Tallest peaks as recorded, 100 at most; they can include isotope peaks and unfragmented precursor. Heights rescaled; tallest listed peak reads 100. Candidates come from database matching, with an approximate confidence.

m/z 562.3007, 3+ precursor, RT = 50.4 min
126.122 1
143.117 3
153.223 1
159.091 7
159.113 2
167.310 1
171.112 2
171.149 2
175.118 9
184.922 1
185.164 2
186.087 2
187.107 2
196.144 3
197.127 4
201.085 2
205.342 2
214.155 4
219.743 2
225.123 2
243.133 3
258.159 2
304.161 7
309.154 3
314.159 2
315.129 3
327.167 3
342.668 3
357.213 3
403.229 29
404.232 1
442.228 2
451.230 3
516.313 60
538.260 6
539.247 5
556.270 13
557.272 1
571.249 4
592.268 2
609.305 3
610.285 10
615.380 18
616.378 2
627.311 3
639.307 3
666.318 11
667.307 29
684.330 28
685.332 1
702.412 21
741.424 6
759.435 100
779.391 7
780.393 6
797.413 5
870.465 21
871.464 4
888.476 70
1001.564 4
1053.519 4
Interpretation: QIAENAGLEGSVIVER (prob. 99%)
Chemical formula: C71H121N21O26 | Calculated mass: 1683.8792 Da | Bonds covered: 12 of 15 | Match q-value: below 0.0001 | Precursor neutral mass: 1683.880 Da | Order not shown by the fragments: Q1-E4
Interpreted peaks:
175.118,y1
304.161,y2
403.229,y3
516.313,y4
615.380,y5
702.412,y6
759.435,y7
888.476,y8
1001.564,y9
442.228,b4
556.270,b5
627.311,b6
684.330,b7
797.413,b8
741.424,y7-H2O
870.465,y8-H2O
225.123,b2-NH3
538.260,b5-H2O
539.247,b5-NH3
610.285,b6-NH3
666.318,b7-H2O
667.307,b7-NH3
214.155,a2
143.117,internal-GL-CO
159.113,internal-SV-CO
171.112,internal-GL
186.087,internal-NA
187.107,internal-SV
201.085,internal-AE
243.133,internal-LE
315.129,internal-AEN
357.213,internal-GSVI
404.232,y3 isotope
557.272,b5 isotope
616.378,y5 isotope
685.332,b7 isotope
871.464,y8-H2O isotope

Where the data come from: Taxon: Staphylococcus aureus. The protease used was trypsin. Analysis was carried out on Orbitrap Fusion Lumos.